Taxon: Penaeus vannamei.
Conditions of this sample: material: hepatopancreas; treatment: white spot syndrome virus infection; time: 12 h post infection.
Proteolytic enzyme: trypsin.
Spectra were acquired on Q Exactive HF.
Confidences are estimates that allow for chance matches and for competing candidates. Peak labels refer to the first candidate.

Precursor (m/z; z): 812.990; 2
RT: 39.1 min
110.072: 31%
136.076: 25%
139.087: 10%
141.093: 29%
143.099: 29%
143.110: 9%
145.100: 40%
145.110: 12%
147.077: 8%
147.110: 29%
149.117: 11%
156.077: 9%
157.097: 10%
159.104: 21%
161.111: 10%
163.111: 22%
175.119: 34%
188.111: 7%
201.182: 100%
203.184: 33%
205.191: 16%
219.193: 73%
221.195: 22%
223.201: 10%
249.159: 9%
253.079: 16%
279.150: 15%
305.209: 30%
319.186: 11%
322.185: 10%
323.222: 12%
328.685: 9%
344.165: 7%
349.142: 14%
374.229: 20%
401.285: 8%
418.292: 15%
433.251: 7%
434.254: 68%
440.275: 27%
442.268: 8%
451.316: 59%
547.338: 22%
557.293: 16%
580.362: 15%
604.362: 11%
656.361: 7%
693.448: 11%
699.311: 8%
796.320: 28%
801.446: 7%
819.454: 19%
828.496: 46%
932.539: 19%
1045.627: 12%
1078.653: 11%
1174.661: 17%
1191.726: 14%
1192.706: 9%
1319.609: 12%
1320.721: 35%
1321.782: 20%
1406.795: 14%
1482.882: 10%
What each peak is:
- 451.32: y1+ +K[+304.2054]
- 580.36: y2+ +E
- 693.45: y3+ +L
- 1078.65: y7+
- 1191.73: y8+ +L
- 434.25: b1+ +[+304.2054]-E
- 547.34: b2+ +L
- 604.36: b3+ +G
- 819.45: b5+ +SQ
- 932.54: b6+ +L
- 1045.63: b7+ +L
- 1174.66: b8+ +E
- 801.45: b5-H2O+
- 442.27: internal-SQLL
Candidate peptides:
#1 [+304.2054]-ELGSQLLEK[+304.2054] (99%)
Theoretical neutral mass: 1623.9657 Da; Order not fixed by the main ion series: S4-Q5